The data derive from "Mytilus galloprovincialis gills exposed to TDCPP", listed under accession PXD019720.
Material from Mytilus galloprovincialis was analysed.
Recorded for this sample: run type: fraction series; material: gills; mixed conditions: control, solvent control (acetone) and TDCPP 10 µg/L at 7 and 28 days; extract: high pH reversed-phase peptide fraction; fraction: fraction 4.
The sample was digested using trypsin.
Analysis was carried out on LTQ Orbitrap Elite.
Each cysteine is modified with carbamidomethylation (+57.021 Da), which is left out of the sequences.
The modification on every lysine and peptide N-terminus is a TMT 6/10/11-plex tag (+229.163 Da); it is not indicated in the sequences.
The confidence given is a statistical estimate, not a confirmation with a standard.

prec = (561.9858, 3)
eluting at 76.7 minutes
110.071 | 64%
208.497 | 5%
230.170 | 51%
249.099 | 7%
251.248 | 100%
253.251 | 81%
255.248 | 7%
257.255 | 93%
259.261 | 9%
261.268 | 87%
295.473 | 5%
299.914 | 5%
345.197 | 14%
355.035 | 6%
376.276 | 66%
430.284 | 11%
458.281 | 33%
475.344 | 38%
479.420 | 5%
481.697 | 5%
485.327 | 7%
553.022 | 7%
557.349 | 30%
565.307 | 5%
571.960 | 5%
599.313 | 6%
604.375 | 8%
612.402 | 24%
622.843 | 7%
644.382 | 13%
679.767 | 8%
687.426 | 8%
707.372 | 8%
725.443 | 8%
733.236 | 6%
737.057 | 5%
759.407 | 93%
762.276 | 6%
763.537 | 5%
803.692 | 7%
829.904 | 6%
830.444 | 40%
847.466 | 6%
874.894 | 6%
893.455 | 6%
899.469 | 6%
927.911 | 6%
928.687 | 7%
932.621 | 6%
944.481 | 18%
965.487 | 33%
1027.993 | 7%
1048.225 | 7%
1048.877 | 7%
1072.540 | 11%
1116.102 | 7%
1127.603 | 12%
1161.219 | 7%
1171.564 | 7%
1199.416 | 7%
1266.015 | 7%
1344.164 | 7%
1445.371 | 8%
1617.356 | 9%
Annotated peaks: 110.07 imm H; 230.17 cleaved tag; 345.20 b1; 376.28 y1; 430.28 a2; 458.28 b2; 475.34 y2; 557.35 b3; 612.40 y3; 644.38 b4; 759.41 b5; 830.44 b6; 944.48 b7; 1072.54 b8; 1127.60 y8
Possible peptides:
1. DLVSDANQHVK, 99%
Modifications: only the fixed ones | Elemental formula: C67[13C]8H124N18[15N]2O23 | Intensity explained: 43% | Cleavages seen: 10 of 10 | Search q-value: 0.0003 | Protein match: Serine/threonine-protein phosphatase 2A regulatory subunit A (MGAL_10B028679, A0A8B6HB25) | Order taken from the database: none